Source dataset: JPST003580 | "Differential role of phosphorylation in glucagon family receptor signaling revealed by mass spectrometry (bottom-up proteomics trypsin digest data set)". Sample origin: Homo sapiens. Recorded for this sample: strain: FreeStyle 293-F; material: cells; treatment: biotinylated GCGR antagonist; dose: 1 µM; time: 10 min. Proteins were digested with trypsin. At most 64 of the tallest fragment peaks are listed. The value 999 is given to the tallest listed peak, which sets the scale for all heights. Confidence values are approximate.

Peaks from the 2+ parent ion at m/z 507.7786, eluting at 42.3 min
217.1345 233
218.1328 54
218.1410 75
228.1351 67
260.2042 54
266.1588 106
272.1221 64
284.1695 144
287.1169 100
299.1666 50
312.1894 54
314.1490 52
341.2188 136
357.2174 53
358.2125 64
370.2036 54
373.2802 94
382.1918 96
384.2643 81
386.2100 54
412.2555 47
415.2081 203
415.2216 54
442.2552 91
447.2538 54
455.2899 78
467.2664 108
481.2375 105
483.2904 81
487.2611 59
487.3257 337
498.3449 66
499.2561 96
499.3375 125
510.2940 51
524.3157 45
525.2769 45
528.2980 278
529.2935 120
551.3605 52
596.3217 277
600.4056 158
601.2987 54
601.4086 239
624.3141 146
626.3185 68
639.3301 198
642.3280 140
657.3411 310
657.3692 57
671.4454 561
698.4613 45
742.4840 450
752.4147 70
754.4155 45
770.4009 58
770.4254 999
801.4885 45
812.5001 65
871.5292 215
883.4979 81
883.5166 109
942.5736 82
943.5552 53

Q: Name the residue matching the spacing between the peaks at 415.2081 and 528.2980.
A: Observed difference: 113.0899. Matching residue: leucine or isoleucine (L/I). Residue mass: 113.0841.

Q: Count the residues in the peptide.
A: Number of residues: 8.

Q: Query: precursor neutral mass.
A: Evaluating 2 × (m/z − 1.00728) gives 1013.543 Da.

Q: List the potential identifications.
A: MILEIMHK
Probability correct: 99%
Competing matches: none

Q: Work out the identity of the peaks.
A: a2 = 217.13 | y2-H2O = 266.16 | y2 = 284.17 | b3 = 358.21 | int(IMH) = 382.19 | y3 = 415.21 | y7++ = 442.26 | b4 = 487.26 | p-NH3++ = 499.26 | y4 = 528.30 | y5-H2O = 639.33 | y5 = 657.34 | y6-H2O = 752.41 | y6 = 770.43 | y7 = 883.50
Likely co-fragmented peptide: AAEAAINILK, 2+, precursor 507.30. Ions: b3 = 272.12 | y3 = 373.28 | y5 = 600.41 | y6 = 671.45 | y7 = 742.48